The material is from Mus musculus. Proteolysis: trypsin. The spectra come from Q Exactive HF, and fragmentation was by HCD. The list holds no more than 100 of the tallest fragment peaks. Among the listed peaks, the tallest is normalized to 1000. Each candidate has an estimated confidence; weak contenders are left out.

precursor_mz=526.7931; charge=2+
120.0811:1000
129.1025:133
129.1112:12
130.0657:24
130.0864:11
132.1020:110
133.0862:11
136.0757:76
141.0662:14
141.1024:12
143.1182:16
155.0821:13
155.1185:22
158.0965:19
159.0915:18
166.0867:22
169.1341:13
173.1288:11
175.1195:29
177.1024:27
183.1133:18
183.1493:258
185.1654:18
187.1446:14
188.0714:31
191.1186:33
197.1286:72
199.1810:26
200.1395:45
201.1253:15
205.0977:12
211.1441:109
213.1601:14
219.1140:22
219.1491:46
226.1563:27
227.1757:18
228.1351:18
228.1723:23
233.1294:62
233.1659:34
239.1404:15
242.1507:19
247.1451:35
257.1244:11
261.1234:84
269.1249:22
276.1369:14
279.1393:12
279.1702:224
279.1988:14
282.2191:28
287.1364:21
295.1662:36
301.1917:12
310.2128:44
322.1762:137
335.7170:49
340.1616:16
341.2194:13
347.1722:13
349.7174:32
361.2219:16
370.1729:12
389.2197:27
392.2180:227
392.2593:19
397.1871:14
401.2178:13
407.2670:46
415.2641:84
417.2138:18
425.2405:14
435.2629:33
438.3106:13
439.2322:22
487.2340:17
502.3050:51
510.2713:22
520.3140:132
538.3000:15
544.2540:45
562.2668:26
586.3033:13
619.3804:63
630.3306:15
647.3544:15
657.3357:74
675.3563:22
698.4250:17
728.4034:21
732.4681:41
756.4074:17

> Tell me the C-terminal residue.
That is leucine or isoleucine (L/I).

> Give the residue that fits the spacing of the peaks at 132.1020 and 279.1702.
Spacing 147.0682 -> phenylalanine (F), residue mass 147.0684.

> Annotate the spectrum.
132.1020 [y1]; 279.1702 [y2]; 619.3804 [y6]; 219.1140 [b2]; 276.1369 [b3]; 562.2668 [b7]; 675.3563 [b8]; 487.2340 [b6-H2O]; 544.2540 [b7-H2O]; 657.3357 [b8-H2O]; 756.4074 [b9-H2O]; 191.1186 [a2]; 647.3544 [a8]; 242.1507 [internal AGL]; 287.1364 [internal AGGT]; 341.2194 [internal AGLV]; 120.0811 [imm. F]

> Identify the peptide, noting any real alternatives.
FAGGTAGLVFL (99%)